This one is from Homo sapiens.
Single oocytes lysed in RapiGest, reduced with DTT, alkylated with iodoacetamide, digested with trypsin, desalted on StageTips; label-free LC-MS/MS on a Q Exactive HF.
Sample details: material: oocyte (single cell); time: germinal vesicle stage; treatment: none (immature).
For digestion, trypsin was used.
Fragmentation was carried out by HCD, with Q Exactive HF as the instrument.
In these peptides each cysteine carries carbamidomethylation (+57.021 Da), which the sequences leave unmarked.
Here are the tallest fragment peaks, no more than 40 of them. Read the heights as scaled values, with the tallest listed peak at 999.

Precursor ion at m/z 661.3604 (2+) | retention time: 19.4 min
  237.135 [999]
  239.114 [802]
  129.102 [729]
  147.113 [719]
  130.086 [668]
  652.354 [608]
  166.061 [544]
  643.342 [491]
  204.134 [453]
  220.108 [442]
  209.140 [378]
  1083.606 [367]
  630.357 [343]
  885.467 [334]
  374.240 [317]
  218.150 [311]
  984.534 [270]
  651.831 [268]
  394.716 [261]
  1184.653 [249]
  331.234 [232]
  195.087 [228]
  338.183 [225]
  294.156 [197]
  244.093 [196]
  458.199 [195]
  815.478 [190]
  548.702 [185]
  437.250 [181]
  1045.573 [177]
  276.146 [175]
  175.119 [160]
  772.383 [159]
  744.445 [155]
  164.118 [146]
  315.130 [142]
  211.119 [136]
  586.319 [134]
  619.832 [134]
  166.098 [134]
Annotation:
mz,ion
129.102,y1-H2O
130.086,y1-NH3
147.113,y1
204.134,y2
211.119,a2
239.114,b2
338.183,b3
374.240,y4
437.250,b4
586.319,y6
643.342,y7
652.354,precursor-H2O++
772.383,y8
885.467,y9
984.534,y10
1083.606,y11
1184.653,y12
Plausible peptides:
1. HTVVLEGPDGIGK, probability 99%
PTMs: none
Chemical formula: C58H96N16O19
Theoretical neutral mass: 1320.7038 Da
Mass error: +1.9 ppm
Explained intensity: 52%
Cleavages seen: 10 of 12
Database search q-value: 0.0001
Protein: NACHT, LRR and PYD domains-containing protein 9 (NLRP9, Q7RTR0)
Residues: 146-158
Organism: Homo sapiens
Neutral mass: 1320.706 Da
Stretches of unproven order: P8-D9, G10-I11